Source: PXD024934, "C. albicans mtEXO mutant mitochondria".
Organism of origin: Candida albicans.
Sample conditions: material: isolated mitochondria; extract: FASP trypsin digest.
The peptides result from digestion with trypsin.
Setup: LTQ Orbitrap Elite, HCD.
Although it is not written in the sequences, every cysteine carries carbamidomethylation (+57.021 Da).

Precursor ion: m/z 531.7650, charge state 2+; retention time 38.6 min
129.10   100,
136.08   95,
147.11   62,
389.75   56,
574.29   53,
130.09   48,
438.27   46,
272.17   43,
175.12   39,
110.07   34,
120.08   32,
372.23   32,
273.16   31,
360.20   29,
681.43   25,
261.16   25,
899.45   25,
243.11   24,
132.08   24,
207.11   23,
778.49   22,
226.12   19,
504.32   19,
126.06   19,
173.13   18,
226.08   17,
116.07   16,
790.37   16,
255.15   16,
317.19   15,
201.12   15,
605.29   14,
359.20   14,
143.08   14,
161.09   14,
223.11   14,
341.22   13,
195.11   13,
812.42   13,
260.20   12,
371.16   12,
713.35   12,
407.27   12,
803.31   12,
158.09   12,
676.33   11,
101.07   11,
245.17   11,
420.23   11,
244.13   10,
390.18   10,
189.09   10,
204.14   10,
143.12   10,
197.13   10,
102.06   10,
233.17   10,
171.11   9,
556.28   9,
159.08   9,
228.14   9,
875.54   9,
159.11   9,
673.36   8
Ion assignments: imm Q at 101.07; imm F at 120.08; y1-H2O at 129.10; y1-NH3 at 130.09; y1 at 147.11; y2 at 204.14; b2-NH3 at 226.08; b2 at 243.11; b3 at 390.18; y6-H2O at 556.28; y6 at 574.29; y7 at 673.36
Peptide call: NQFVPGTDGK, secure
PTMs: none
Monoisotopic mass: 1061.5142 Da
Mass error: +1.2 ppm
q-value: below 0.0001
Protein's organism: Candida albicans
Observed mass: 1061.515 Da
Order not shown by the fragments: N1-Q2, P5-D8